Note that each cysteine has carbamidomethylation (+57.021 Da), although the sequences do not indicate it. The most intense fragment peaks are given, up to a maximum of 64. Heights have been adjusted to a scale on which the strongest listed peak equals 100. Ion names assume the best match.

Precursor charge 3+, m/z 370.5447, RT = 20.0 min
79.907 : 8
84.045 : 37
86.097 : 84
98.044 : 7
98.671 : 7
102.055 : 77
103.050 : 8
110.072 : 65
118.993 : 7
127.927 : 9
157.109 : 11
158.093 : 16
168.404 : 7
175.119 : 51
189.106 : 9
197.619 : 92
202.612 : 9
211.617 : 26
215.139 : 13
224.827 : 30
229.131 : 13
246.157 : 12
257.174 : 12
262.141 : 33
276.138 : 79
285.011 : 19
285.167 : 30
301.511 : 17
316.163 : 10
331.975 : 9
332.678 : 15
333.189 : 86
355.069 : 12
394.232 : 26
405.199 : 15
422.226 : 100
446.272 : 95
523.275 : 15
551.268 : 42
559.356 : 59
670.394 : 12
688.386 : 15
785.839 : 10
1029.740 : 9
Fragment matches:
y_1+	175.119
y_2+	246.157
y_3+	333.189
y_4+	446.272
y_5+	559.356
b_2+	285.167
b_3+	422.226
b_3++	211.617
b_4+	551.268
b_4++	276.138
b_5++	332.678
y_1-H2O+	157.109
y_1-NH3+	158.093
y_2-NH3+	229.131
y_3-NH3+	316.163
y_6-H2O+	670.394
b_3-NH3+	405.199
b_3-H2O++	202.612
a_2+	257.174
a_3+	394.232
a_4+	523.275
immonium E-H2O	84.045
immonium L/I	86.097
immonium E	102.055
immonium H	110.072
Possible sequences:
#1 RQHELLSAR	high, 99%
Theoretical neutral mass: 1108.6101 Da | Backbone bonds with an ion: 7 of 8 | Neutral mass: 1108.612 Da

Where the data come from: The material is from Streptomyces peucetius subsp. caesius. The sample was digested using trypsin. Which instrument and fragmentation? Q Exactive HF and HCD.